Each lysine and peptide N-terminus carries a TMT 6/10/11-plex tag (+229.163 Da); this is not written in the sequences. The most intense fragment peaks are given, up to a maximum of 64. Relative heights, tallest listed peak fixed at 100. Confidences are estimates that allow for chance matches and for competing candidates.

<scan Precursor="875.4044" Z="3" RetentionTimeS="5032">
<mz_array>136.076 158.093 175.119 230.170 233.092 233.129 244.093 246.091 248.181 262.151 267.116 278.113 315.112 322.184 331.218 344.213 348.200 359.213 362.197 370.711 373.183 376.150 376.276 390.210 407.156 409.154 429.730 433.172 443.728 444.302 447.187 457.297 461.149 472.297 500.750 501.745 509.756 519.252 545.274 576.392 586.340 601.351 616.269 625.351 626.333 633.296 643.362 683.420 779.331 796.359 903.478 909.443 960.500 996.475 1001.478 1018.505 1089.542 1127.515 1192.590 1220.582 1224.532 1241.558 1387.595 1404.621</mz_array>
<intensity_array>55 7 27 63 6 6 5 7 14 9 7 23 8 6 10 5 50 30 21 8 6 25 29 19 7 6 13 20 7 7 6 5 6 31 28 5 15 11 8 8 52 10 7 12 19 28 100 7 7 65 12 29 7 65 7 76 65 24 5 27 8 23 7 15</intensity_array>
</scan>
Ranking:
1. EINGPYDAMYNMSIYNEQSR - very strong, 99%
Molecular formula: C110[13C]4H171N28[15N]O38S2
Theoretical neutral mass: 2623.1886 Da
Bonds covered: 18 of 19
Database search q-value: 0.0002
Measured neutral mass: 2623.191 Da
Peak annotations: 175.119: y(1) | 262.151: y(2) | 390.210: y(3) | 519.252: y(4) | 633.296: y(5) | 796.359: y(6) | 909.443: y(7) | 996.475: y(8) | 1127.515: y(9) | 1241.558: y(10) | 1404.621: y(11) | 359.213: b(1) | 472.297: b(2) | 586.340: b(3) | 643.362: b(4) | 903.478: b(6) | 1018.505: b(7) | 1089.542: b(8) | 1220.582: b(9) | 158.093: y(1)-17 | 373.183: y(3)-17 | 616.269: y(5)-17 | 779.331: y(6)-17 | 1224.532: y(10)-17 | 1387.595: y(11)-17 | 625.351: b(4)-18 | 626.333: b(4)-17 | 1001.478: b(7)-17 | 331.218: a(1) | 444.302: a(2) | 1192.590: a(9) | 244.093: int. NE | 246.091: int. NM | 278.113: int. YN | 376.150: int. PYD | 407.156: int. YNE | 409.154: int. MYN | 433.172: int. GPYD | 447.187: int. PYDA | 136.076: imm(Y) | 230.170: intact tag

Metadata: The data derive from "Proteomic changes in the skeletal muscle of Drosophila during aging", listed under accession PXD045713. Biological source: Drosophila melanogaster. Experimental condition: run type: fraction series; strain: w1118; material: thorax (skeletal muscle), male; mixed conditions: age 1 week and 8 weeks; fraction: 15. Cleaved with trypsin. Instrument: Orbitrap Fusion, HCD.